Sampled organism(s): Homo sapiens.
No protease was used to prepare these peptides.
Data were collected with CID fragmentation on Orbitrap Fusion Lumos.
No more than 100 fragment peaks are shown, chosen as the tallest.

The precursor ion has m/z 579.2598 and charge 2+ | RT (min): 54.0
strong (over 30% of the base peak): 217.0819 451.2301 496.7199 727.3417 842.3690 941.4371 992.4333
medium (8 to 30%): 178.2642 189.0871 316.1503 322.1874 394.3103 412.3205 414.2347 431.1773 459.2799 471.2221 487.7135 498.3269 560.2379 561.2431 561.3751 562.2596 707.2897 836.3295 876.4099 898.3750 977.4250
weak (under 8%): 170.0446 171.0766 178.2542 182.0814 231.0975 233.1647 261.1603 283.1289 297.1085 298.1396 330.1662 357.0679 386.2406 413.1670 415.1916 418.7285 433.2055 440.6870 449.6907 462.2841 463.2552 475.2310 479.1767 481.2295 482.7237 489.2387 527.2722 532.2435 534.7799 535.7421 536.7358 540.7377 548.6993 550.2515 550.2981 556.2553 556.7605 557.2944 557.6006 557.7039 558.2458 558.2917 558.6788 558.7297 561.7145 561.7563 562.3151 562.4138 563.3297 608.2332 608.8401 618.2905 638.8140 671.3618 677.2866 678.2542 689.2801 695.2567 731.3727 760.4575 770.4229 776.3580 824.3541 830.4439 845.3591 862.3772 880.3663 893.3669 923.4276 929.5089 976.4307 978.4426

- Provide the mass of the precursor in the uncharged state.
  Computed: 1156.505 Da. Method: (m/z − 1.00728) × 2.

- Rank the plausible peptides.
  SEVDFEERF
How sure: 99%

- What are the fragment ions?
  a2 = 189.0871; b2 = 217.0819; b3-H2O = 298.1396; b3 = 316.1503; y2 = 322.1874; b4-H2O = 413.1670; int(EER) = 415.1916; b4 = 431.1773; y3 = 451.2301; y7^2 = 471.2221; b8-H2O^2 = 487.7135; b8^2 = 496.7199; y8^2 = 535.7421; b5-H2O = 560.2379; y4-H2O = 562.2596; b6-H2O = 689.2801; b6 = 707.2897; y5 = 727.3417; y6-H2O = 824.3541; b7 = 836.3295; y6 = 842.3690; y7-H2O = 923.4276; y7 = 941.4371; b8 = 992.4333

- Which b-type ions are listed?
  b2, b3, b4, b6, b7 and b8.

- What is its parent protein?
  Protein capicua homolog (CIC, Q96RK0), residues 2260 to 2268.

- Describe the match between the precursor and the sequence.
  A theoretical m/z of 579.2591 puts the error at +1.2 ppm.